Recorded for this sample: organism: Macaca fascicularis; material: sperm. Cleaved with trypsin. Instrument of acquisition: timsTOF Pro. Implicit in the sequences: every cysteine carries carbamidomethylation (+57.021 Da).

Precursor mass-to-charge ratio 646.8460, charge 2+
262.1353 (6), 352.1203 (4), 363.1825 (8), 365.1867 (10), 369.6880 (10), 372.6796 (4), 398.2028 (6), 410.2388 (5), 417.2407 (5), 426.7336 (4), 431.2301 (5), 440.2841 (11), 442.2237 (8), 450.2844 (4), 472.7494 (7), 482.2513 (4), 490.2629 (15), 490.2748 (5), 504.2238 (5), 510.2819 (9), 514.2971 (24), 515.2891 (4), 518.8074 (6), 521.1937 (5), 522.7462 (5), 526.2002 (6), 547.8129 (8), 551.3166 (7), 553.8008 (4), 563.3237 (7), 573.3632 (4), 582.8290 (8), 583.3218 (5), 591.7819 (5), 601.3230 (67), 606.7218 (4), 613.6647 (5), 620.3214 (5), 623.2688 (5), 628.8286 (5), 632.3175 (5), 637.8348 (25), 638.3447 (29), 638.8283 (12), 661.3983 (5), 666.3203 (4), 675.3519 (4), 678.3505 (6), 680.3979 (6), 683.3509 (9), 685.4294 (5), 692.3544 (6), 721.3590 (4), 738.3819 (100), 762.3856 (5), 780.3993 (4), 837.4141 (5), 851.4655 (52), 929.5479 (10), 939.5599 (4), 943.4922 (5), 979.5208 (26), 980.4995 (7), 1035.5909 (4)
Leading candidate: EALQLHSPIER (99%)
Modified residues: none
Chemical formula: C56H93N17O18
Explained intensity: 49%
Precursor neutral mass: 1291.677 Da
Cleavage: one end was not made by the enzyme
Residues the ladder does not order: E1-L3, I9-R11
Peak identities: 417.2407 -> y(3), 442.2237 -> b(4), 490.2629 -> y(8)++, 514.2971 -> y(4), 601.3230 -> y(5), 637.8348 -> precursor-H2O++, 721.3590 -> y(6)-NH3, 738.3819 -> y(6), 851.4655 -> y(7), 979.5208 -> y(8)